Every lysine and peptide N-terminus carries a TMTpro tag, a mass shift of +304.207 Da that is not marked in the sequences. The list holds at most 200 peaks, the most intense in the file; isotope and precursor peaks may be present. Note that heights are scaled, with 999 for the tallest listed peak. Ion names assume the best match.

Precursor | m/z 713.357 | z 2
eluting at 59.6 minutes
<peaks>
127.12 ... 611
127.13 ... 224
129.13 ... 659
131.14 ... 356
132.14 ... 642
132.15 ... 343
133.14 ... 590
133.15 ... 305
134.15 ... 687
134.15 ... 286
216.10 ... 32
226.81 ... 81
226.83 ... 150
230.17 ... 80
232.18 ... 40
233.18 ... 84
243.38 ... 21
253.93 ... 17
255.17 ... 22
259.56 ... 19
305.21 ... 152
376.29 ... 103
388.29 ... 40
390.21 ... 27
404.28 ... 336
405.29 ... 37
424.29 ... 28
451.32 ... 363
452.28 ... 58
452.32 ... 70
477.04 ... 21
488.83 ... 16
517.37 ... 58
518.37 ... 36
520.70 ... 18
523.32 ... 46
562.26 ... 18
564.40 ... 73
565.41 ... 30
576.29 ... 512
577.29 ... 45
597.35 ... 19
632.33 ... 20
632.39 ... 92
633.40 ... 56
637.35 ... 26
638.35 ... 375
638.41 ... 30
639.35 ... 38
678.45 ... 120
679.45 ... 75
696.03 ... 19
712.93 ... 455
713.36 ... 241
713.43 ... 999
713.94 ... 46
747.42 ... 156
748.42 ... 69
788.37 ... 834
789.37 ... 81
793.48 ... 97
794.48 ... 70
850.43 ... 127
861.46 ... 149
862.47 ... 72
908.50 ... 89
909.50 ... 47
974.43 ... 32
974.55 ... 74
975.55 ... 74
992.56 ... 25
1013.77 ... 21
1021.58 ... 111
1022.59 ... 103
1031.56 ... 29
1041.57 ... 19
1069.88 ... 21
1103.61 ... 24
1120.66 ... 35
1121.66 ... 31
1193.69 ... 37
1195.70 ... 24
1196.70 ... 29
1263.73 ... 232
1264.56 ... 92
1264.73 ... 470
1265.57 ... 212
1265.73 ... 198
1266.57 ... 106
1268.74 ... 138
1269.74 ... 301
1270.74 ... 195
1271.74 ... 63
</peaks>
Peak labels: y3 +SQR at 390.21, y4 +W at 576.29, y6 +PD at 788.37, y8 +AD at 974.43, b1 +F at 452.28, b2 +A at 523.32, b3 +D at 638.35, b5 +PD at 850.43, a1 at 424.29, precursor++ at 713.36, cleaved tag at 305.21, reporter ion at 127.12, reporter ion at 127.13, reporter ion at 129.13, reporter ion at 131.14, reporter ion at 132.14, reporter ion at 132.15, reporter ion at 133.14, reporter ion at 133.15, reporter ion at 134.15, reporter ion at 134.15, y4 iso1 at 577.29, b3 iso1 at 639.35, y6 iso1 at 789.37
Possible identities:
  FADPDWSQR, probability 95%
Chemical formula: C58[13C]7H93N15[15N]2O19; Bonds covered: 5 of 8; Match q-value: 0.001

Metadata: Cleavage enzyme: trypsin. Which instrument? Orbitrap Fusion Lumos.